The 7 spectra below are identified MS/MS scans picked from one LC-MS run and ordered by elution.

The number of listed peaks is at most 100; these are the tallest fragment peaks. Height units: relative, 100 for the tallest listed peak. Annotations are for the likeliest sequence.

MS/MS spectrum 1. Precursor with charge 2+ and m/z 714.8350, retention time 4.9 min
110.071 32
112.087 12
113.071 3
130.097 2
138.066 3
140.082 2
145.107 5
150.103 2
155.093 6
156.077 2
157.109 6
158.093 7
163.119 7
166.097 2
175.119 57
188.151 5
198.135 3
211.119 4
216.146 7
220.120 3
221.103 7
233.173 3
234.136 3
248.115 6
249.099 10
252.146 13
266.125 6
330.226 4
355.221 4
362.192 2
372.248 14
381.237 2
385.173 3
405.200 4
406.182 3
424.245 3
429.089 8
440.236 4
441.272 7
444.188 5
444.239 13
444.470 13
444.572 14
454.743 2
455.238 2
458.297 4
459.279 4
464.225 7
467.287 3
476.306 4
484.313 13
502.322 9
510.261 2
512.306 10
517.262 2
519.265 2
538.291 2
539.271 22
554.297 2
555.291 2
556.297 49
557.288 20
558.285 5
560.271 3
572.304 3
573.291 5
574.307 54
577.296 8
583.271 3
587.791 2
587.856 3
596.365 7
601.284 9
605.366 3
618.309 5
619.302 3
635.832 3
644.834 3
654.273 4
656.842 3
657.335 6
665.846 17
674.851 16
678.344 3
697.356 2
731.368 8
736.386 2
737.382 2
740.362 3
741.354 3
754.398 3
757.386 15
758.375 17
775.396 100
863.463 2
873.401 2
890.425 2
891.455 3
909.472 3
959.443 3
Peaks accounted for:
175.119 y1 +R
440.236 y3 +QH
577.296 y4 +H
678.344 y5 +T
775.396 y6 +P
890.425 y7 +D
216.146 b1 +(itraq4)-A
372.248 b2 +R
654.273 b4 +S(ph)D
157.109 y1-H2O
158.093 y1-NH3
560.271 y4-NH3
757.386 y6-H2O
758.375 y6-NH3
873.401 y7-NH3
959.443 y8-H3PO4
355.221 b2-NH3
441.272 b3-H3PO4
556.297 b4-H3PO4
754.398 b6-H3PO4
891.455 b7-H3PO4
510.261 b8-H3PO4++
188.151 a1
665.846 precursor-H3PO4++
266.125 internal-HQ
464.225 internal-PTHQ
601.284 internal-PTHQH
110.071 imm. H
112.087 imm. R-NH3
145.107 whole tag
Peptide matches: {"(itraq4)-ARS(ph)DPTHQHR": 0.98}
Calculated mass: 1427.6541 Da
Explained intensity: 50%
Cleavages seen: 8 of 9
Species: Homo sapiens

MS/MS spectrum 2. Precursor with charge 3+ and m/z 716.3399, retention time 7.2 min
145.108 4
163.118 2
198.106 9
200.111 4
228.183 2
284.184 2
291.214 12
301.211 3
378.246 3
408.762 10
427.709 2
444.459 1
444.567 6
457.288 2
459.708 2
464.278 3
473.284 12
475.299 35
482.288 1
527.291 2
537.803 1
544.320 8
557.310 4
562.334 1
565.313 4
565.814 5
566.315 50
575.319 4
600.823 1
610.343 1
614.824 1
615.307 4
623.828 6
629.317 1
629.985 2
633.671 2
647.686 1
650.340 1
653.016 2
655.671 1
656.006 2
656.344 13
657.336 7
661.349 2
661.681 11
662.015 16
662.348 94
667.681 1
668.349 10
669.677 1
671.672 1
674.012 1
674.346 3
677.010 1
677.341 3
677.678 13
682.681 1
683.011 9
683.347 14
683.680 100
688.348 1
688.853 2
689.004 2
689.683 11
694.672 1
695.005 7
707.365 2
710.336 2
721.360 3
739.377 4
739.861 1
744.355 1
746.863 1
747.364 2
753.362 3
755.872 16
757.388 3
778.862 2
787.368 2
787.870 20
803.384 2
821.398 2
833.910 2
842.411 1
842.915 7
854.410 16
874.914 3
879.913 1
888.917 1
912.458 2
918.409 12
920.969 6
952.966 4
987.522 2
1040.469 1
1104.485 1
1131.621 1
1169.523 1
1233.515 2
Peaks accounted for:
291.214 y1 +K(itraq4)
378.246 y2 +S
475.299 y3 +P
615.307 y8++
301.211 b1 +(itraq4)-R
674.346 b4 +PM(ox)E
803.384 b5 +E
918.409 b6 +D
459.708 b6++
1233.515 b9 +GEE
753.362 b10++ +K(itraq4)
457.288 y3-H2O
544.320 y4-H3PO4
408.762 y5-H3PO4++
473.284 y6-H3PO4++
537.803 y7-H3PO4++
1131.621 y8-H3PO4
566.315 y8-H3PO4++
623.828 y9-H3PO4++
688.348 y10-H3PO4++
874.914 y13-H3PO4++
527.291 b3-H2O
610.343 b4-CH4SO
739.377 b5-CH4SO
854.410 b6-CH4SO
1040.469 b8-CH4SO
1169.523 b9-CH4SO
744.355 b10-H2O++
787.870 b11-H3PO4++
879.913 b13-H3PO4++
683.680 precursor-H3PO4+++
695.005 precursor-CH4SO+++
710.336 precursor-H2O+++
145.108 whole tag
688.853 y10-H3PO4++ 13C
Peptide matches: {"(itraq4)-RPM(ox)EEDGEEK(itraq4)S(ph)PSK(itraq4)": 0.98}
Calculated mass: 2145.9979 Da
Explained intensity: 50%
Cleavages seen: 9 of 13
Species: Homo sapiens

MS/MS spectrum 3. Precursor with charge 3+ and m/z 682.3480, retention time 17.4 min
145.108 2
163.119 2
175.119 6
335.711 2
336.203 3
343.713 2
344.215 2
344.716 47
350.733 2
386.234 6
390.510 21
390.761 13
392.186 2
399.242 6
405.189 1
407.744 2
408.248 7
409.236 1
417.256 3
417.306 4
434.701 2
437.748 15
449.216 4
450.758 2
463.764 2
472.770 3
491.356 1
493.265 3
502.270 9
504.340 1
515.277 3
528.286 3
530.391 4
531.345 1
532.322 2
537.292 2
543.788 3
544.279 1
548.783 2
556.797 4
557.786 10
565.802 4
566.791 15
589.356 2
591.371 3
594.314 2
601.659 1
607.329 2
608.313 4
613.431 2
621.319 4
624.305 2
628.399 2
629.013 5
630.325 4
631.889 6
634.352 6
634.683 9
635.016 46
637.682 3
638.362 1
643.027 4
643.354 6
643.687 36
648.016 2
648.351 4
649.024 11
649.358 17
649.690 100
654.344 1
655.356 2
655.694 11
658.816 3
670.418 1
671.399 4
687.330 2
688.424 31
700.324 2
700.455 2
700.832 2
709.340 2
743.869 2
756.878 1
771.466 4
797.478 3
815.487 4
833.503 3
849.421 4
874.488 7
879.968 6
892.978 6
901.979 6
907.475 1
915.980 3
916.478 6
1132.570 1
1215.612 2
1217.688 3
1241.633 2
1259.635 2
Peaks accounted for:
175.119 y1 +R
504.340 y3 +GK(itraq4)
591.371 y4 +S
688.424 y5 +P
344.716 y5++
409.236 y6++ +E
874.488 y7 +G
437.748 y7++
502.270 y8++ +E
1132.570 y9 +E
566.791 y9++
624.305 y10++ +D
417.306 b1 +(itraq4)-K(itraq4)
530.391 b2 +L
670.418 y5-H2O
671.399 y5-NH3
335.711 y5-H2O++
336.203 y5-NH3++
493.265 y8-H2O++
557.786 y9-H2O++
658.816 y11-H3PO4++
709.340 y12-H3PO4++
613.431 b3-H2O
700.455 b4-H3PO4
350.733 b4-H3PO4++
815.487 b5-H3PO4
408.248 b5-H3PO4++
472.770 b6-H3PO4++
537.292 b7-H3PO4++
565.802 b8-H3PO4++
1259.635 b9-H3PO4
630.325 b9-H3PO4++
649.690 precursor-H3PO4+++
399.242 internal-SGK(itraq4)-H2O
417.256 internal-SGK(itraq4)
145.108 whole tag
Peptide matches: {"(itraq4)-K(itraq4)LTS(ph)DEEGEPSGK(itraq4)R": 0.85, "(itraq4)-K(itraq4)LT(ph)SDEEGEPSGK(itraq4)R": 0.10}
Calculated mass: 2044.0203 Da
Explained intensity: 49%
Cleavages seen: 11 of 13
Species: Homo sapiens

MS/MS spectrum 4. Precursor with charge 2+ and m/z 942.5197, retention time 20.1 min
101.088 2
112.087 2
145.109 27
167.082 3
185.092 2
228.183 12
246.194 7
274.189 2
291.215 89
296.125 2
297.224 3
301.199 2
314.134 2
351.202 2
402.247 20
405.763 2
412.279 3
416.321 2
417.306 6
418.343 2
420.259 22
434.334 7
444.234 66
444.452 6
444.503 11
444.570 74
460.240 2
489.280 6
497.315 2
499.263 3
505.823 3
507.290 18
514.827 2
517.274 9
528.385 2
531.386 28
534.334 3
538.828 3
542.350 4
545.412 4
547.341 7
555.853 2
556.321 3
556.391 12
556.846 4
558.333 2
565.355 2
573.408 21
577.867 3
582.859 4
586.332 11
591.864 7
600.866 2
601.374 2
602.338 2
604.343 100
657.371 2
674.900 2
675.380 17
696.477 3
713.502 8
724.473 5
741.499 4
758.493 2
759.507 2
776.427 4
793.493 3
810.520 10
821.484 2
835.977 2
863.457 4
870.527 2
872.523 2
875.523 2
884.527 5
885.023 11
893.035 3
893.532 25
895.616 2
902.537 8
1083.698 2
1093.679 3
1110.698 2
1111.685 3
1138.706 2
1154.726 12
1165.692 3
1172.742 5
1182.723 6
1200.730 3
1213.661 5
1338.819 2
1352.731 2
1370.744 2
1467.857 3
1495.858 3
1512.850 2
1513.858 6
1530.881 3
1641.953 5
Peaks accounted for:
291.215 y1 +K(itraq4)
420.259 y2 +E
507.290 y3 +S
604.343 y4 +P
675.380 y5 +A
776.427 y6 +T
863.457 y7 +S
417.306 b1 +(itraq4)-K(itraq4)
573.408 b2 +R
741.499 b4 +PA
274.189 y1-NH3
402.247 y2-H2O
489.280 y3-H2O
586.332 y4-H2O
657.371 y5-H2O
1213.661 y11-H3PO4
724.473 b4-NH3
810.520 b5-H3PO4
505.823 b7-H3PO4++
1111.685 b8-H3PO4
1182.723 b9-H3PO4
591.864 b9-H3PO4++
1495.858 b12-H3PO4
545.412 a2
713.502 a4
893.532 precursor-H3PO4++
167.082 internal-PS-H2O
185.092 internal-PS
296.125 internal-PSE-H2O
314.134 internal-PSE
112.087 imm. R-NH3
145.109 whole tag
Peptide matches: {"(itraq4)-K(itraq4)RPAS(ph)LSTAPSEK(itraq4)": 0.99}
Calculated mass: 1883.0243 Da
Explained intensity: 52%
Cleavages seen: 10 of 12
Species: Homo sapiens

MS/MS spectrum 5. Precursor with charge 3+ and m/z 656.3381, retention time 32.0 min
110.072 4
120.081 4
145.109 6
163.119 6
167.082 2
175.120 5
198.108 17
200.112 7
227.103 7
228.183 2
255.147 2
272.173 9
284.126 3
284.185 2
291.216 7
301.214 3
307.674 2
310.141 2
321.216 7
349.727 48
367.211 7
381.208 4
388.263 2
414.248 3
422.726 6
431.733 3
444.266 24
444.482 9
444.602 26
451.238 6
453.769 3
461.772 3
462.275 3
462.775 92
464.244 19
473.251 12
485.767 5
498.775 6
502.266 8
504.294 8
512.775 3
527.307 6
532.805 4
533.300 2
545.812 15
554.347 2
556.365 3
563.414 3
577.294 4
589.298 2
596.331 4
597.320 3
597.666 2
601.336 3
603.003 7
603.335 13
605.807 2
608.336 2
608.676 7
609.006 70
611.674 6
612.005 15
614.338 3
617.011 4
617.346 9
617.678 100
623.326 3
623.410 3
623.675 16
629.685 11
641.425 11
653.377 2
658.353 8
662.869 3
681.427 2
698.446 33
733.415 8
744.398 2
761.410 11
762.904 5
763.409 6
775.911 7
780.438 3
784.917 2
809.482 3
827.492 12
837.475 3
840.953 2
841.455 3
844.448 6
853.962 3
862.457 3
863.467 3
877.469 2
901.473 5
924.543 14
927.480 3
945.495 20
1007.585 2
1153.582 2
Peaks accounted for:
175.120 y1 +R
272.173 y2 +P
641.425 y4 +PK(itraq4)
321.216 y4++
698.446 y5 +G
349.727 y5++
827.492 y6 +E
414.248 y6++
924.543 y7 +P
462.775 y7++
301.214 b1 +(itraq4)-R
527.307 b3 +PE
614.338 b4 +S
307.674 b4++
761.410 b5 +F
381.208 b5++
862.457 b6 +T
431.733 b6++
255.147 y2-NH3
623.410 y4-H2O
809.482 y6-H2O
453.769 y7-H2O++
1007.585 y8-H3PO4
504.294 y8-H3PO4++
784.917 y13-H3PO4++
596.331 b4-H2O
844.448 b6-H2O
422.726 b6-H2O++
945.495 b7-H3PO4
473.251 b7-H3PO4++
733.415 a5
623.675 precursor-H3PO4+++
284.126 internal-PEG
653.377 internal-PEGPK(itraq4)
120.081 imm. F
145.109 whole tag
863.467 b6 13C
Peptide matches: {"(itraq4)-RPESFTT(ph)PEGPK(itraq4)PR": 0.99}
Calculated mass: 1965.9917 Da
Explained intensity: 42%
Cleavages seen: 11 of 13
Species: Homo sapiens

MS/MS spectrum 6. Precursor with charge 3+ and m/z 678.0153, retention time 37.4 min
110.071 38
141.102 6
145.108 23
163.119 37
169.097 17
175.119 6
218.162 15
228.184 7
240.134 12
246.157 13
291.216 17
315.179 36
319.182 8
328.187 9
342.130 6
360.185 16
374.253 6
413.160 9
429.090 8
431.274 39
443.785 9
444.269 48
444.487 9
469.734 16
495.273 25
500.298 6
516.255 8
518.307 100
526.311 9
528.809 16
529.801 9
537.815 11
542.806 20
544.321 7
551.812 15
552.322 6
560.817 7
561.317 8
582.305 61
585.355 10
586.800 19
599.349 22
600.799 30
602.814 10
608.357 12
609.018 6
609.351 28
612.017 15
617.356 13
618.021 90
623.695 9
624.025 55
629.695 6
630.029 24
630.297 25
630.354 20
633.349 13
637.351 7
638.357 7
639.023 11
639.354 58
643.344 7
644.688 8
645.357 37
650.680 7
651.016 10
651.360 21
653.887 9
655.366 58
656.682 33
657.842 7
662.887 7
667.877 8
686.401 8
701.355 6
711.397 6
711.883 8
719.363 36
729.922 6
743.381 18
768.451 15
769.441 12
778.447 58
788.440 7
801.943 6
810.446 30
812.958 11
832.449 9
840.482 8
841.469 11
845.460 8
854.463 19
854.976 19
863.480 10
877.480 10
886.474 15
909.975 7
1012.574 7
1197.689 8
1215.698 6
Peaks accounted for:
291.216 y1 +K(itraq4)
495.273 y3 +GM(ox)
582.305 y4 +S
719.363 y5 +H
360.185 y5++
832.449 y6 +L
810.446 y12++
246.157 b1 +(itraq4)-T
413.160 b2 +S(ph)
600.799 b8++
374.253 y2-CH4SO
431.274 y3-CH4SO
518.307 y4-CH4SO
655.366 y5-CH4SO
701.355 y5-H2O
328.187 y5-CH4SO++
768.451 y6-CH4SO
1012.574 y8-CH4SO
778.447 y12-CH4SO++
315.179 b2-H3PO4
469.734 b6-H2O++
551.812 b8-H3PO4++
1215.698 b9-H3PO4
608.357 b9-H3PO4++
218.162 a1
645.357 precursor-H3PO4+++
656.682 precursor-CH4SO+++
544.321 internal-PSK(itraq4)S
788.440 internal-PSK(itraq4)SPF
110.071 imm. H
145.108 whole tag
552.322 b8-H3PO4++ 13C
Peptide matches: {"(itraq4)-TS(ph)PSK(itraq4)SPFLHSGM(ox)K(itraq4)": 0.95}
Calculated mass: 2031.0226 Da
Explained intensity: 45%
Cleavages seen: 7 of 13
Species: Homo sapiens

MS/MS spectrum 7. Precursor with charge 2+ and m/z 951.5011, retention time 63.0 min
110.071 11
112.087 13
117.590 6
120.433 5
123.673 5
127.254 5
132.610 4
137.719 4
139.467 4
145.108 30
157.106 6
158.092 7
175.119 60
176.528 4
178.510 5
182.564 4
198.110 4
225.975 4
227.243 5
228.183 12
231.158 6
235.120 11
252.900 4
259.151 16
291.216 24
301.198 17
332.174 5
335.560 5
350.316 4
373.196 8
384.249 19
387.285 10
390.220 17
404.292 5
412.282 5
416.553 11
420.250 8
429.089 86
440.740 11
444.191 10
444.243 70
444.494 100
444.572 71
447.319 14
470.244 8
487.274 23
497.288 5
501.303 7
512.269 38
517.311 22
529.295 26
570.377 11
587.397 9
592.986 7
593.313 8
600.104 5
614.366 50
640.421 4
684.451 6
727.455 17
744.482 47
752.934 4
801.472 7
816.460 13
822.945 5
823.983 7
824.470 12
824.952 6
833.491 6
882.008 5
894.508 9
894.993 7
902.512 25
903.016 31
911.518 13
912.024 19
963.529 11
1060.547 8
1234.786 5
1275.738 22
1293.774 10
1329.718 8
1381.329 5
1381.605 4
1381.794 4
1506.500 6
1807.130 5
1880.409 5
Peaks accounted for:
175.119 y1 +R
447.319 y2 +K(itraq4)
744.482 y5 +PSL
259.151 b1 +(itraq4)-N
373.196 b2 +N
529.295 b3 +R
157.106 y1-H2O
158.092 y1-NH3
727.455 y5-NH3
1275.738 y10-H3PO4
512.269 b3-NH3
1060.547 b8-H3PO4
231.158 a1
501.303 a3
902.512 precursor-H3PO4++
570.377 internal-PSLK(itraq4)
112.087 imm. R-NH3
145.108 whole tag
903.016 precursor-H3PO4++ 13C
Peptide matches: {"(itraq4)-NNRPAFFS(ph)PSLK(itraq4)R": 0.99}
Calculated mass: 1900.9917 Da
Explained intensity: 30%
Cleavages seen: 6 of 12
Species: Homo sapiens

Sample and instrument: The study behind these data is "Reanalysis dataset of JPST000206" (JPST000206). The material is from Homo sapiens. IMAC phosphopeptide enrichment, iTRAQ labelling (metastatic 116/117, parent 114/115), SCX fractionation, reversed-phase LC-MS/MS on LTQ Orbitrap Velos with HCD or CID fragmentation. Cleavage enzyme: trypsin. The data come from LTQ Orbitrap Velos.